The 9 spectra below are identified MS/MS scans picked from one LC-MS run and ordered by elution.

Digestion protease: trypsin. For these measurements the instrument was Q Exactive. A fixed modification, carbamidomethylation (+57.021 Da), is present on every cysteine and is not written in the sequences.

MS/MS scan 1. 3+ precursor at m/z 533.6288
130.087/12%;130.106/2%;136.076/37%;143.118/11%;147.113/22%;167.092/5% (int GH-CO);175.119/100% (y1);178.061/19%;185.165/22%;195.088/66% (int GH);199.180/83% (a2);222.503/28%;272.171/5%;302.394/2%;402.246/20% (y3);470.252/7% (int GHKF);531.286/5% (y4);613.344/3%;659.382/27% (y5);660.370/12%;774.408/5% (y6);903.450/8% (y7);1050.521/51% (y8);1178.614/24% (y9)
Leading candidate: LIGHKFEDKEVQR
How sure: almost certain, 99%
Modified residues: none; Formula: C71H115N21O21; Theoretical neutral mass: 1597.8576 Da; Matched intensity: 69%; Bonds covered: 8 of 12; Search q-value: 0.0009; Neutral mass: 1597.865 Da

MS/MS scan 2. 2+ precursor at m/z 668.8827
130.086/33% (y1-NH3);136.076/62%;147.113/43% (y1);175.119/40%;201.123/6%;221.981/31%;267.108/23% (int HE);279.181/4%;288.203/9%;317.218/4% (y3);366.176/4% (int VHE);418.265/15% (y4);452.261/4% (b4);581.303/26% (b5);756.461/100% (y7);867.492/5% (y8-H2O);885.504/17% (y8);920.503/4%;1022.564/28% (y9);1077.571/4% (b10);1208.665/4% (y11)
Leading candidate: KSVHEPLQTGLK
How sure: almost certain, 99%
Modified residues: none; Formula: C59H101N17O18; Theoretical neutral mass: 1335.7510 Da; Matched intensity: 67%; Bonds covered: 8 of 11; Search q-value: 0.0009; Neutral mass: 1335.751 Da

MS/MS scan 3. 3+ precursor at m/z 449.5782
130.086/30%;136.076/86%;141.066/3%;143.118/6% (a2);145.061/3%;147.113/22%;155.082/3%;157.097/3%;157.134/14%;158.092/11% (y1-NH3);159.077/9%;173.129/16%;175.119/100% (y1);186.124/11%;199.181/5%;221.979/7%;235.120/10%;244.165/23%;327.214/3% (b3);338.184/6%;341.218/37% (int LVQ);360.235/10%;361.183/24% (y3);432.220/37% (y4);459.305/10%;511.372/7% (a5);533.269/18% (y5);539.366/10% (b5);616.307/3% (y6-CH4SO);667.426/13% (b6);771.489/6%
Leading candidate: IGRLVQM[Oxidation]TAADR
How sure: almost certain, 99%
Modified residues: oxidation on M7; Formula: C55H99N19O18S; Theoretical neutral mass: 1345.7136 Da; Matched intensity: 49%; Bonds covered: 7 of 11; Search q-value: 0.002; Neutral mass: 1345.713 Da

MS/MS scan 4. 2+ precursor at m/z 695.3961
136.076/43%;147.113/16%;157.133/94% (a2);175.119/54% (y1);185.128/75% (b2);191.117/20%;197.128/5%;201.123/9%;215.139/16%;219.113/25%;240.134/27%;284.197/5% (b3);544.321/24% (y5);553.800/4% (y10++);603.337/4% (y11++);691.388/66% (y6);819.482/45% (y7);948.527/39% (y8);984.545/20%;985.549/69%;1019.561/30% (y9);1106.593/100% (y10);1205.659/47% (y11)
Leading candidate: AIVSAEKFVQAAR
How sure: almost certain, 99%
Modified residues: none; Formula: C62H104N18O18; Theoretical neutral mass: 1388.7776 Da; Matched intensity: 70%; Bonds covered: 8 of 12; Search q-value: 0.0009; Neutral mass: 1388.778 Da

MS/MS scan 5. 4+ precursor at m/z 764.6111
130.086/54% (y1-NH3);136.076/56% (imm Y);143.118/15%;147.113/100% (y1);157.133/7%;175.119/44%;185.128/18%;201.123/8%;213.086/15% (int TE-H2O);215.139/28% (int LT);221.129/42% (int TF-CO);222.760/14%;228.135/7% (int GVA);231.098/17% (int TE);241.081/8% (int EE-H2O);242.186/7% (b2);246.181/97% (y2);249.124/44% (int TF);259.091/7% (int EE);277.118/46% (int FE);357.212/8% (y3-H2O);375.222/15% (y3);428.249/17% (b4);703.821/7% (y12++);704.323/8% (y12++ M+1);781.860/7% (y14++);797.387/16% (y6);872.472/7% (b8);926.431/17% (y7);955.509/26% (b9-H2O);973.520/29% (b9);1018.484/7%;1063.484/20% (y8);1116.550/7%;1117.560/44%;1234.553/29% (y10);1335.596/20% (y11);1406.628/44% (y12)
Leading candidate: IKEGLTETTFEEDGVATGNHEYCVEVK
How sure: almost certain, 99%
Modified residues: only the fixed ones; Formula: C131H203N33O49S; Theoretical neutral mass: 3054.4128 Da; Matched intensity: 83%; Bonds covered: 14 of 26; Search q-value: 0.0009; Neutral mass: 3054.415 Da

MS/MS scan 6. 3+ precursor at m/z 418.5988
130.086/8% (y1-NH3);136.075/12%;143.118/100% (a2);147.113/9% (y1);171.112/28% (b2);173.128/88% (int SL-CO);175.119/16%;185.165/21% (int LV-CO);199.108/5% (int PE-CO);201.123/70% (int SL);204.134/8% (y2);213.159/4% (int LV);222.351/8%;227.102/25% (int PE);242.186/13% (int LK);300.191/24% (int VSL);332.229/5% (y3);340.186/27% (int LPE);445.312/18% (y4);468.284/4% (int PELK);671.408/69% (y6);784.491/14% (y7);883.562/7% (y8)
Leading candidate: AVSLVLPELKGK
How sure: almost certain, 99%
Modified residues: none; Formula: C58H104N14O16; Theoretical neutral mass: 1252.7755 Da; Matched intensity: 94%; Bonds covered: 8 of 11; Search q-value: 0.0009; Neutral mass: 1252.775 Da

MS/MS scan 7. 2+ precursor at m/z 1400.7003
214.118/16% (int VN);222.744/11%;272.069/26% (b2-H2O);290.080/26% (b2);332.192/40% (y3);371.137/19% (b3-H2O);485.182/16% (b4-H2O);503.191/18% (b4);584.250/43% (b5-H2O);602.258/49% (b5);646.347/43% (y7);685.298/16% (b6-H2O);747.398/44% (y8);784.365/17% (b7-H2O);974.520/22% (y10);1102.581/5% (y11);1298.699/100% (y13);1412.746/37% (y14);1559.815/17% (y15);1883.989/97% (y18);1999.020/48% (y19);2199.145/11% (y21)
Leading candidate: ECVNVTVDPVQFNPVQNLTGSAVGQK
How sure: almost certain, 99%
Modified residues: only the fixed ones; Formula: C120H194N34O41S; Theoretical neutral mass: 2799.3861 Da; Matched intensity: 98%; Bonds covered: 13 of 25; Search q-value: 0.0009; Neutral mass: 2799.386 Da

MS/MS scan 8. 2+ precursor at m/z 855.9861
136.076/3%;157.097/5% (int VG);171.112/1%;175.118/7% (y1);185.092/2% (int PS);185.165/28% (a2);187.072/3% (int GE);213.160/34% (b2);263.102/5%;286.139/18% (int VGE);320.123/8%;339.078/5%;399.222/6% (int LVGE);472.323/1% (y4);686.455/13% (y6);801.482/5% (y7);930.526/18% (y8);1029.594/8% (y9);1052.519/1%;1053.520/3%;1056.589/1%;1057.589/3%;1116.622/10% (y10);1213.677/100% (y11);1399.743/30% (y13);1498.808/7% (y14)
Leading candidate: VLVGEPSVEDTIAILR
How sure: almost certain, 99%
Modified residues: none; Formula: C76H131N19O25; Theoretical neutral mass: 1709.9564 Da; Matched intensity: 91%; Bonds covered: 10 of 15; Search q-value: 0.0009; Neutral mass: 1709.958 Da

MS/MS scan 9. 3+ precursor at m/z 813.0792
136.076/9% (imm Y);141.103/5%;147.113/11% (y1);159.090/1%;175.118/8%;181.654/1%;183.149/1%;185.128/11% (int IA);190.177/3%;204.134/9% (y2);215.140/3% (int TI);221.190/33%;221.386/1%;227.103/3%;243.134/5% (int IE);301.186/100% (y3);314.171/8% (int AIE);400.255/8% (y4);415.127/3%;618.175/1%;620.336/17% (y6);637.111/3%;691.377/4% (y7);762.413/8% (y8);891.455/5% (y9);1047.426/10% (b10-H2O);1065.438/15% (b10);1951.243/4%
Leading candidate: FEGTEDGVETIIAAIEAAGYVPGK
How sure: highly likely, 90%
Modified residues: none; Formula: C109H169N25O38; Theoretical neutral mass: 2436.2060 Da; Matched intensity: 77%; Bonds covered: 9 of 23; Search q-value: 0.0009; Neutral mass: 2436.216 Da